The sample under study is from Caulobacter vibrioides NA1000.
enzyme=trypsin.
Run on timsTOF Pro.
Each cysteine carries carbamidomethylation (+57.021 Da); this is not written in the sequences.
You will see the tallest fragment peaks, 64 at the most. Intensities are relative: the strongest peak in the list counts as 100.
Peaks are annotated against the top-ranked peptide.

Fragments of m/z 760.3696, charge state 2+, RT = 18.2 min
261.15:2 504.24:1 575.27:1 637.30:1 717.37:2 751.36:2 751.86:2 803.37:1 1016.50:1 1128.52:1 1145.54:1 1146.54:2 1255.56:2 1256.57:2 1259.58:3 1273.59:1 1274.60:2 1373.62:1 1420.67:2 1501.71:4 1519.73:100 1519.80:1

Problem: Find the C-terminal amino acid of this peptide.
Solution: Lysine, K.

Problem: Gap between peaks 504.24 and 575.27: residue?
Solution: The gap equals 71.03 and corresponds to alanine (A), which has a residue mass of 71.04.

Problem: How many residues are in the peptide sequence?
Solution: The peptide is 13 residues long.

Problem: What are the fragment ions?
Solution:
- y2 +NK, 261.15
- y4 +QD, 504.24
- y5 +A, 575.27
- y7 +PM, 803.37
- y10 +GER, 1145.54
- y11 +Q, 1273.59
- y11^2, 637.30
- y12 +F, 1420.67
- b6, 717.37
- b9 +PMA, 1016.50
- b11 +QD, 1259.58
- b12 +N, 1373.62
- y10-NH3, 1128.52
- y11-NH3, 1256.57
- p-H2O^2, 751.36
- p-NH3^2, 751.86
- p, 1519.73

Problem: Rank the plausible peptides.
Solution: VFQGERPMAQDNK (confidence 0.99)